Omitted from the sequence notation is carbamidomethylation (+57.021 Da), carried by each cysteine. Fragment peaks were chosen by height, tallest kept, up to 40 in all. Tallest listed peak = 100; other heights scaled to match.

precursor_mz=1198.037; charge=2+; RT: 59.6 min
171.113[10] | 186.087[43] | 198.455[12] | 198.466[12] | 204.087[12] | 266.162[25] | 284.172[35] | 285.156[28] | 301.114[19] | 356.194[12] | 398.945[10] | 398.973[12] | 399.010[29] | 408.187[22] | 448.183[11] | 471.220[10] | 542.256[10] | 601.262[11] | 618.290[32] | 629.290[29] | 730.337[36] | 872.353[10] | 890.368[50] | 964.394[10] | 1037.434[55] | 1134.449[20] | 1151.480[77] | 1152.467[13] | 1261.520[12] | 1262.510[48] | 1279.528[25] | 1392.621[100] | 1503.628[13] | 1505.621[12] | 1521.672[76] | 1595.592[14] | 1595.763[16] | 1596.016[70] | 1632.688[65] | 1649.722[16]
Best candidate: GLNADFQQELQNFCTSEEHK (99%)
Mods: only the fixed ones
Chemical formula: C101H151N29O37S
Theoretical neutral mass: 2394.0546 Da
Intensity explained: 77%
Cleavages seen: 16 of 19
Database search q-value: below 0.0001
Source protein: Complement component 1 Q subcomponent-binding protein, mitochondrial (A0A5K4FBN8)
Measured neutral mass: 2394.059 Da
Peak identities: 171.113 b2 | 186.087 int(NA) | 266.162 y2-H2O | 284.172 y2 | 285.156 b3 | 301.114 int(NAD) | 356.194 b4 | 448.183 int(NADF) | 471.220 b5 | 542.256 y4 | 601.262 b6-NH3 | 618.290 b6 | 629.290 y5 | 730.337 y6 | 872.353 y7-H2O | 890.368 y7 | 1037.434 y8 | 1134.449 y9-NH3 | 1151.480 y9 | 1261.520 y10-H2O | 1262.510 y10-NH3 | 1279.528 y10 | 1392.621 y11 | 1521.672 y12 | 1632.688 y13-NH3 | 1649.722 y13

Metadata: Sample from Schistosoma mansoni. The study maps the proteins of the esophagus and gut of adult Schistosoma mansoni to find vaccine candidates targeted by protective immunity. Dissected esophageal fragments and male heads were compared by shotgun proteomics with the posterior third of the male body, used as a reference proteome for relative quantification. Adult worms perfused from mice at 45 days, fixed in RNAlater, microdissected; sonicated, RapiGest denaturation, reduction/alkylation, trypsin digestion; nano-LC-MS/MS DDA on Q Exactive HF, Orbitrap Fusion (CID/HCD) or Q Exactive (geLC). Conditions of this sample: material: esophageal fragment; time: adult, 45 days after mouse infection. The protease here was trypsin.